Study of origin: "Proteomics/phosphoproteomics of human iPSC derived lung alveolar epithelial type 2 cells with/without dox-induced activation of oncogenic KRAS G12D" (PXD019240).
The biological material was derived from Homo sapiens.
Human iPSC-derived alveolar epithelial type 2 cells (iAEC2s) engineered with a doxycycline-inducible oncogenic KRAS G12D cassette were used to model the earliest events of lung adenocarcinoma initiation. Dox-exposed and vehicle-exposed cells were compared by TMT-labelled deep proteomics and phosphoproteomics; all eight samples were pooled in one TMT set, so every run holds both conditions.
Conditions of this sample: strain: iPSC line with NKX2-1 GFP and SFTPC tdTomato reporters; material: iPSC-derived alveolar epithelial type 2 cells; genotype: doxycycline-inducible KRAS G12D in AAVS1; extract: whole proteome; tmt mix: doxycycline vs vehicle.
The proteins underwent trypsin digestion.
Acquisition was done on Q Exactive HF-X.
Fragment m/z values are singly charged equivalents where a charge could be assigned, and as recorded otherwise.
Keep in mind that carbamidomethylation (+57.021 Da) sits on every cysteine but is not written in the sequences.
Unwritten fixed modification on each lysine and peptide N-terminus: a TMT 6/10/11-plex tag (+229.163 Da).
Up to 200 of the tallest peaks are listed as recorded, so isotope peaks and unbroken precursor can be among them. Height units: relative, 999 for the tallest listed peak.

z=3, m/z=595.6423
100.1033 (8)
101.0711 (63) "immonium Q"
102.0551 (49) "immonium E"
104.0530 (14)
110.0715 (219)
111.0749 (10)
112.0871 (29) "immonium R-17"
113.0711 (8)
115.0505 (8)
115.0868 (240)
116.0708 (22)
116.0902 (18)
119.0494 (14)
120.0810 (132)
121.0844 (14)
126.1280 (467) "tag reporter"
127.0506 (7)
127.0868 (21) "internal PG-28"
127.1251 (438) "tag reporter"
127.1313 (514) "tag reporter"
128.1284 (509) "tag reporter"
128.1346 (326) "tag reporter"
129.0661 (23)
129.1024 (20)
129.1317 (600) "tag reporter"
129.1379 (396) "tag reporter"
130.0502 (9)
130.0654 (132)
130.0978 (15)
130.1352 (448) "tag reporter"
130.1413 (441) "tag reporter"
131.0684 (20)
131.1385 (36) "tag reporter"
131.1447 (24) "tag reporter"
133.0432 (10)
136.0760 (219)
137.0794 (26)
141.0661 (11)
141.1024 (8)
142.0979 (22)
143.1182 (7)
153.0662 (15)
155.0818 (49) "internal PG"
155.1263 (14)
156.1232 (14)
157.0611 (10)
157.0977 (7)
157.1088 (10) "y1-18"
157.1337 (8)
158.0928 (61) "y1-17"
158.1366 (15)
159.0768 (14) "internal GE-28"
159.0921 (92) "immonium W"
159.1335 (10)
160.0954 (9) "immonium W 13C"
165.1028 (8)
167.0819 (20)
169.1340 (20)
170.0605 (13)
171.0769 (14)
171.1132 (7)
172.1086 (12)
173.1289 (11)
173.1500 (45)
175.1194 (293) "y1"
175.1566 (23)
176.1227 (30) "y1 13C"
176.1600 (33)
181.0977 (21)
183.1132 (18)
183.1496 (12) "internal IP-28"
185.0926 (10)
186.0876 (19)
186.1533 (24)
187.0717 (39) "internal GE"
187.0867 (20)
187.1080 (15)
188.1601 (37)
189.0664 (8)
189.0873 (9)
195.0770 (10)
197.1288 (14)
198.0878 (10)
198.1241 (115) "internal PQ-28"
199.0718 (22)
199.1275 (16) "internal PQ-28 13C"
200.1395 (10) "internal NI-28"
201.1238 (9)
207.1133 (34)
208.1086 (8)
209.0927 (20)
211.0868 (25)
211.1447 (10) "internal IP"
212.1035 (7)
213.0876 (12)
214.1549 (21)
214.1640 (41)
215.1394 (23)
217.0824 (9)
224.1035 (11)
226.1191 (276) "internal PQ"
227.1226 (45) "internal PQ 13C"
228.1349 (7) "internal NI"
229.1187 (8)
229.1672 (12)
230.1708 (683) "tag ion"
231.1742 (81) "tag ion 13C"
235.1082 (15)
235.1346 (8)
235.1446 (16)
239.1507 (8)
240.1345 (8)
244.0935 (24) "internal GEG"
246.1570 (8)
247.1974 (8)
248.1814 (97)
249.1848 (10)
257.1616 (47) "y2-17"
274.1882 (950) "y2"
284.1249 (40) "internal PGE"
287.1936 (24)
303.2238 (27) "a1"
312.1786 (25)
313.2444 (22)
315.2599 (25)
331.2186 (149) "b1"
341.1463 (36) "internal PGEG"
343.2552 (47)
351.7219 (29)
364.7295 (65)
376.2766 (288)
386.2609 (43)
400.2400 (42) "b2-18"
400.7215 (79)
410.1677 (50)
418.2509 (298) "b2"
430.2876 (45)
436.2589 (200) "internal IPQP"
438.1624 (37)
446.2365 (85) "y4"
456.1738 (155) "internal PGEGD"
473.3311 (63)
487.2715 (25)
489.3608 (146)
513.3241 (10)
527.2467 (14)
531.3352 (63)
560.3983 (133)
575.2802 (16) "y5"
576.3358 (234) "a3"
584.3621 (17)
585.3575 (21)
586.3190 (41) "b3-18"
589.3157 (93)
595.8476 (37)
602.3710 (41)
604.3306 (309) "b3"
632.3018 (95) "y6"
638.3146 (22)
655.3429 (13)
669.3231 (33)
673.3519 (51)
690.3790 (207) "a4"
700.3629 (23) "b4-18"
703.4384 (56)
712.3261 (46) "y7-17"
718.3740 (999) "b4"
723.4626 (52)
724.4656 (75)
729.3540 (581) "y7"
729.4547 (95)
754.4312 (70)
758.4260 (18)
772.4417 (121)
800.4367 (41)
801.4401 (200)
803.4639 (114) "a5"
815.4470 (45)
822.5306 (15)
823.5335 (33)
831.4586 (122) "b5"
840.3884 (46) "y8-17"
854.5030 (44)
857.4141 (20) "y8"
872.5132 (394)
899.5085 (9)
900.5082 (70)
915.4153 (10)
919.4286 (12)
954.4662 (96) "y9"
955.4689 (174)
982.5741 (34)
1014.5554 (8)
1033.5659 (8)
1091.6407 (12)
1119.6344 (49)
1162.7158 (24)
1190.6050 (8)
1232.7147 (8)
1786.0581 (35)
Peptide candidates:
#1 TSWNIPQPGEGDVR [0.99]
Modifications: only the fixed ones
Monoisotopic mass: 1783.9056 Da
Precursor mass error: -0.3 ppm
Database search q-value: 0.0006
From protein: 5-formyltetrahydrofolate cyclo-ligase (MTHFS, P49914)
Location: 107-120
Neutral mass: 1783.905 Da